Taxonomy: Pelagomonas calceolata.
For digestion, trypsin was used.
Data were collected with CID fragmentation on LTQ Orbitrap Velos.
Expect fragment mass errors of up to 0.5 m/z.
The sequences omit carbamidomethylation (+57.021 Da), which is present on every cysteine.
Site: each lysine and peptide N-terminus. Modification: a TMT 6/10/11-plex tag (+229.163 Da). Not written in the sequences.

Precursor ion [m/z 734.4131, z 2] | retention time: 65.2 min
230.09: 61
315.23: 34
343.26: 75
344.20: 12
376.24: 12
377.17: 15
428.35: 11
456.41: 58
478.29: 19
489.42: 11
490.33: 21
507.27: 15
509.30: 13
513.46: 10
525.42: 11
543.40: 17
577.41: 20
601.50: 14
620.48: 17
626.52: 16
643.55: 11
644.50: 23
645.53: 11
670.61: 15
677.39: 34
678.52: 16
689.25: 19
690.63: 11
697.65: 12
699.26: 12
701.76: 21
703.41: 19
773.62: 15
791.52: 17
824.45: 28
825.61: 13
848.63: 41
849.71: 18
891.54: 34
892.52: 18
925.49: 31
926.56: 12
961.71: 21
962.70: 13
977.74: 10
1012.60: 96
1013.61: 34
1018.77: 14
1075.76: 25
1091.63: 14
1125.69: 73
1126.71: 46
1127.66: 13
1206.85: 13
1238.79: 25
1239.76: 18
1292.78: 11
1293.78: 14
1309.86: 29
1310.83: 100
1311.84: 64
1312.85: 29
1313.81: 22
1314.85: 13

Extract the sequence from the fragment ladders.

The precursor appears at m/z 734.4131 with charge 2+; its neutral mass is 1466.812 Da.

y ladder as read from the C-terminus, with water plus a proton (19.018) as the base:
y 507.27: +488.25 = a gap that may be K(+229.16) + M (this step gives no order)
y 620.48: +113.21 = L/I
y 677.39: +56.91 = G
y 824.45: +147.06 = F
y 925.49: +101.04 = T
y 1012.60: +87.11 = S
y 1125.69: +113.09 = L/I
Interval from the last y ion to the full peptide (MH+): 342.13 = L/I with the terminal +229.16

From the N-terminus, the b series, with one proton (1.007) as its origin:
b1 343.26: +342.25 = L/I with the terminal +229.16
b2 456.41: +113.15 = L/I
b3 543.40: +86.99 = S
b4 644.50: +101.10 = T
b5 791.52: +147.02 = F
b6 848.63: +57.11 = G
b7 961.71: +113.08 = L/I
b8 1018.77: +57.06 = G
b9 1075.76: +56.99 = G
b10 1206.85: +131.09 = M
b11 1293.78: +86.93 = S
End of the b ladder to MH+ - H2O: 156.03 = R

The match is the peptide LISTFGLGGMSR. Its calculated mass is 1466.812 Da. The ladders do not distinguish L from I.

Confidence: secure
Matched peaks: y5 507.27 | y6 620.48 | y7 677.39 | y8 824.45 | y9 925.49 | y10 1012.60 | y11 1125.69 | b1 343.26 | b2 456.41 | b3 543.40 | b4 644.50 | b5 791.52 | b6 848.63 | b7 961.71 | b8 1018.77 | b9 1075.76 | b10 1206.85 | b11 1293.78 | y3-NH3 376.24 | y5-NH3 490.33 | b3-H2O 525.42 | b4-H2O 626.52 | b5-H2O 773.62 | a1 315.23 | a2 428.35 | b4 isotope 645.53 | y7 isotope 678.52 | y8 isotope 825.61 | b6 isotope 849.71 | y9 isotope 926.56 | b7 isotope 962.70 | y10 isotope 1013.61 | y11 isotope 1126.71